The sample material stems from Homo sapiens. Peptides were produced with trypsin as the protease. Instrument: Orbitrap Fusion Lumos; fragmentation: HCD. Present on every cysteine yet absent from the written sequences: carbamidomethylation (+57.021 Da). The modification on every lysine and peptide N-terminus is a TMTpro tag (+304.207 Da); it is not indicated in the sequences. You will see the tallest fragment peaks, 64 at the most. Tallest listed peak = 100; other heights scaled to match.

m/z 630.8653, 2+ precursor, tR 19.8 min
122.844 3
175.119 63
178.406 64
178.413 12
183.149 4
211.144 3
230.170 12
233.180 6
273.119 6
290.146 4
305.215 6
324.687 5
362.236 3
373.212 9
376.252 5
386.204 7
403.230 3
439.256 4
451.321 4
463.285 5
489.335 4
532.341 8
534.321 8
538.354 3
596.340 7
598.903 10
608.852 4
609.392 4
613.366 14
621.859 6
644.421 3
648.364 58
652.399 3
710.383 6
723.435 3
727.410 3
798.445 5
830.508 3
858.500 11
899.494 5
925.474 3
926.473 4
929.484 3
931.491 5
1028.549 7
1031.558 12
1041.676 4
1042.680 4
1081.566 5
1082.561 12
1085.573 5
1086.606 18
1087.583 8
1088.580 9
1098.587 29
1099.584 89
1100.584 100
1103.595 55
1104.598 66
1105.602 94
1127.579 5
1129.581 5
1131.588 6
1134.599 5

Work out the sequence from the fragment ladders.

The uncharged mass of the precursor at m/z 630.8653 (2+) is 1259.716 Da.

Take water plus a proton (19.018) as the start and read the y series from the C-terminus:
y1 175.119: +156.101 = R
y2 290.146: +115.027 = D
y3 403.230: +113.084 = L/I
y5 613.366: +210.136 = a mass that would fit L/I + P
y6 727.410: +114.044 = N
y7 798.445: +71.035 = A
y8 899.494: +101.049 = T
Intact peptide (MH+) less the final y ion: 361.23 = G with the terminal +304.21

Here is the b series, read from the N-terminus and starting from a proton (1.007):
b1 362.236: +361.229 = G with the terminal +304.21
b2 463.285: +101.049 = T
b3 534.321: +71.036 = A
b4 648.364: +114.043 = N
b6 858.500: +210.136 = a mass that would fit L/I + P
b8 1086.606: +228.106 = a mass that would fit D + L/I, or E + V, or M + P
From the last b ion to the whole peptide (MH+, less water): 156.11 = R

Putting the steps together: GTAN[210.136]LDR. This is not a full sequence. L is written for L/I.

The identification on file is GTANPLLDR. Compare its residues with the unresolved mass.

210.136: PL, 210.137 by calculation
Calculated mass 1259.716 Da; observed 1259.716 Da.

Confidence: 99%
Marked peaks: 175.119 y1; 648.364 b4; 1086.606 b8; 613.366 y5; 858.500 b6; 534.321 b3; 596.340 y5-17; 386.204 y3-17; 273.119 y2-17; 621.859 precursor-18^2+; 710.383 y6-17; 305.215 tag ion; 463.285 b2; 899.494 y8; 798.445 y7; 439.256 int(PLLD); 290.146 y2; 403.230 y3; 362.236 b1; 727.410 y6; 830.508 a6